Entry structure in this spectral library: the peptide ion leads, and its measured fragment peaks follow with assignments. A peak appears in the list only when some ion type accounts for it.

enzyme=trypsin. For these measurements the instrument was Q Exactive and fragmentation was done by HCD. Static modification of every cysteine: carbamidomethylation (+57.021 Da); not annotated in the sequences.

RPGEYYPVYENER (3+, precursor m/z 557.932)
136.076	999	imm Y
155.081	17	int. PG
157.108	19	y1-H2O
158.093	28	y1-NH3
169.133	251	int. PV-CO
175.119	168	y1
197.128	114	int. PV
244.093	26	int. EN
265.119	49	y4-H2O^2
293.113	46	int. EY
304.162	24	y2
355.658	40	y5^2
360.191	16	int. YPV
383.680	53	b6^2
401.177	30	y3-NH3
412.230	16	a4
418.204	152	y3
432.206	55	b7^2
440.225	210	b4
453.720	127	y7^2
529.237	38	y4-H2O
547.247	198	y4
575.294	120	a5
603.288	565	b5
693.282	27	y5-NH3
710.310	873	y5
738.356	343	a6
748.344	21	b6-H2O
766.351	772	b6
809.378	227	y6
889.406	31	y7-NH3
906.431	386	y7
934.478	80	a8
962.473	107	b8
Est. probability: 99%

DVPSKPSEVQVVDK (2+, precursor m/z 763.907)
129.102	919	y1-H2O
130.086	73	y1-NH3
147.113	190	y1
157.097	104	int. PS-CO
167.081	20	int. PS-H2O
169.134	13	int. VP-CO
185.092	297	int. PS
187.108	510	a2
197.129	15	int. VP
198.124	61	int. SK-H2O
201.123	14	int. EV-CO
211.108	10	int. EV-H2O
215.103	137	b2
216.134	343	int. SK
228.134	57	int. VQ
229.118	24	int. EV
244.129	37	y2-H2O
245.113	15	y2-NH3
262.140	272	y2
295.176	71	int. PSK-H2O
296.124	15	int. PSE-H2O
312.156	31	b3
313.187	819	int. PSK
314.134	36	int. PSE
327.202	25	int. VQV
357.177	32	int. EVQ
361.208	139	y3
412.255	16	int. VPSK
413.203	48	int. PSEV
442.230	10	int. KPSE
460.277	71	y4
500.770	35	y9^2
534.272	13	b10^2
541.262	70	int. PSEVQ
555.812	10	y10-H2O^2
556.307	12	y10-NH3^2
564.817	167	y10^2
570.324	10	y5-H2O
571.309	19	y5-NH3
583.806	19	b11^2
584.309	20	b11^2 13C
588.335	55	y5
599.327	11	y11-H2O^2
608.335	45	y11^2
624.334	11	b6
626.314	21	int. PSKPSE
640.330	116	int. PSEVQV
647.852	39	y12-H2O^2
648.353	42	y12-H2O^2 13C
656.859	724	y12^2
687.403	47	y6
706.393	76	y13^2
754.901	13	parent-H2O^2
755.396	41	parent-NH3^2
816.445	13	y7
903.477	50	y8
939.481	18	b9
982.520	37	y9-H2O
1000.531	999	y9
1067.534	34	b10
1128.626	62	y10
1166.605	74	b11
1215.659	87	y11
1265.676	16	b12
1294.698	12	y12-H2O
1312.711	145	y12
1380.706	19	b13
Est. probability: 99%